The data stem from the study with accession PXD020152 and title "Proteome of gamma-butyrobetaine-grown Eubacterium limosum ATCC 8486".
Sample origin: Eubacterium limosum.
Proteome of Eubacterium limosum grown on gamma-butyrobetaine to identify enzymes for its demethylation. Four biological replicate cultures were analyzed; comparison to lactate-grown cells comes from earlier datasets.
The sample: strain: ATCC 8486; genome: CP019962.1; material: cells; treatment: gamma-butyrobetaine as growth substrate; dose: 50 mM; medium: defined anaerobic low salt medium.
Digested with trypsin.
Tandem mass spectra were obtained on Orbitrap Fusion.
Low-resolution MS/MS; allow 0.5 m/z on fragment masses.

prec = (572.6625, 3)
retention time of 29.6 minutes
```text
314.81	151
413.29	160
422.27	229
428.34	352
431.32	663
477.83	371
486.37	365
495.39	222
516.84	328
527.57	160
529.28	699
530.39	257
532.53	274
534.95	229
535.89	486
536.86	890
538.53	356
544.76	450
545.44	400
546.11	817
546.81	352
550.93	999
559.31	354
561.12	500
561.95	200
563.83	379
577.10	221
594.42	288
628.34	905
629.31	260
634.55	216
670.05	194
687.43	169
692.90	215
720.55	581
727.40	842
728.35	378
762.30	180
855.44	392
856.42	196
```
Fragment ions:
529.28  y5
628.34  y6 +V
314.81  y6^2
727.40  y7 +V
855.44  y8 +Q
428.34  y8^2
477.83  y9^2 +V
534.95  y10^2 +N
634.55  y13^2 +GAA
670.05  y14^2 +A
720.55  y15^2 +T
577.10  b6
762.30  b8 +AN
431.32  b9^2 +V
495.39  b10^2 +Q
544.76  b11^2 +V
594.42  b12^2 +V
422.27  b9-H2O^2
486.37  b10-H2O^2
535.89  b11-H2O^2
530.39  y5 iso1
629.31  y6 iso1
728.35  y7 iso1
856.42  y8 iso1
Assignment: LYTAGAANVQVVPAITK (confident, 99%)
Modified residues: none
Elemental formula: C78H130N20O23
Calculated monoisotopic mass: 1714.9618 Da
Intensity explained: 58%
Bonds covered: 10 of 16
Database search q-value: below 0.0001
Neutral mass: 1714.966 Da